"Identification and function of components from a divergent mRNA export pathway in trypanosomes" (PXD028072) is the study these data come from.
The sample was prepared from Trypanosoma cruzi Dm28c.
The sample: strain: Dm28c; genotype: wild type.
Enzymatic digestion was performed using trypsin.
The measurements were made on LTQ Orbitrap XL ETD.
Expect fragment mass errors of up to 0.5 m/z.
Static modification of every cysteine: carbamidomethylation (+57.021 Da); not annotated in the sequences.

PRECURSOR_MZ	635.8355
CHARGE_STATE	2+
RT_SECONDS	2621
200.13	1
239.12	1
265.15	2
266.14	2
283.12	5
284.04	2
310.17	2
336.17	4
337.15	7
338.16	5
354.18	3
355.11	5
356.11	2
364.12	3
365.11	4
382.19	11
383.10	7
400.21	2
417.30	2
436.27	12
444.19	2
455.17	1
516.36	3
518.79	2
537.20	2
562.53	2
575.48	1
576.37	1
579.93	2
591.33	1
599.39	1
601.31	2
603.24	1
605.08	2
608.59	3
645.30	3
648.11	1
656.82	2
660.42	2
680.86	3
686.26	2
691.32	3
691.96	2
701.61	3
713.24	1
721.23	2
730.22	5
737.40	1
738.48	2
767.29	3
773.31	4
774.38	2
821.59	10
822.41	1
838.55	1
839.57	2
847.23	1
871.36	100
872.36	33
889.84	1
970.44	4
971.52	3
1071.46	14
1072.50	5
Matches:
1. QATVPEEVLER (99%)
Modifications: none | Elemental formula: C54H91N15O20 | Theoretical neutral mass: 1269.6565 Da | Matched intensity: 60% | Backbone bonds with an ion: 6 of 10 | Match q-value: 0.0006 | Source protein: Cytoskeleton-associated protein CAP5.5 (TCDM_05540, V5DES7) | Protein positions: 49-59 | Organism: Trypanosoma cruzi | Order not shown by the fragments: Q1-A2, P5-E6, L9-R11
Ions assigned: [(283.12, "b3-18"), (382.19, "b4-18"), (417.30, "y3"), (436.27, "y7(2+)"), (516.36, "y4"), (645.30, "y5"), (871.36, "y7"), (872.36, "y7+i"), (970.44, "y8"), (971.52, "y8+i"), (1071.46, "y9"), (1072.50, "y9+i")]